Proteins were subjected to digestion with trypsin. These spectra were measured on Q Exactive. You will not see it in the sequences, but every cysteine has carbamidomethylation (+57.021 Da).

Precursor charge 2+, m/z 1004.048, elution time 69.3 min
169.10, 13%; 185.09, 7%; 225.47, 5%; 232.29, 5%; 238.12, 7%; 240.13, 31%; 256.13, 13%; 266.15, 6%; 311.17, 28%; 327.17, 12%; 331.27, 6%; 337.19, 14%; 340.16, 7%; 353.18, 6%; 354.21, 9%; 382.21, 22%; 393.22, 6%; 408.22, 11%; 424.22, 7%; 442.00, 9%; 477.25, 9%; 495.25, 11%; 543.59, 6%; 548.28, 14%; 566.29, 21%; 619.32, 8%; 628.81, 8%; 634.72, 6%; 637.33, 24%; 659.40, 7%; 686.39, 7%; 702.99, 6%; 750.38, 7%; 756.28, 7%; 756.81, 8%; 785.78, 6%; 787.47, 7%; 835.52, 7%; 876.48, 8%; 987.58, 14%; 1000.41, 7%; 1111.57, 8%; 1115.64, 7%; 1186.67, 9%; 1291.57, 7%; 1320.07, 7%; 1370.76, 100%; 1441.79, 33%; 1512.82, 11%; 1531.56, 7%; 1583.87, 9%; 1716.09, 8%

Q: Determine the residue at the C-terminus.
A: Lysine, written K.

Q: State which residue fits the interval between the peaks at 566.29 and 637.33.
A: It works out to 71.04, which fits alanine (A) (residue mass 71.04).

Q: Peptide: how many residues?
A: It has 21 residues.

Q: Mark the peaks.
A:
mz,ion
169.10,internal-PA
185.09,b_2
238.12,b_3-H2O
240.13,internal-APA
256.13,b_3
266.15,internal-PAP
311.17,internal-APAA
327.17,internal-AAPS
337.19,internal-PAPA
353.18,b_4
382.21,internal-PAAAA
408.22,internal-PAPAA
424.22,b_5
477.25,b_6-H2O
495.25,b_6
548.28,b_7-H2O
566.29,b_7
619.32,b_8-H2O
637.33,b_8
659.40,y_6
787.47,y_7
876.48,y_18 2+
987.58,y_9
1115.64,y_10
1186.67,y_11
1370.76,y_13
1441.79,y_14
1512.82,y_15
1583.87,y_16

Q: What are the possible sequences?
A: SPAPAAAAPSAQSLQQTAVLK
Chance of being right: 0.99

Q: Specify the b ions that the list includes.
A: b2, b3, b4, b5, b6, b7 and b8.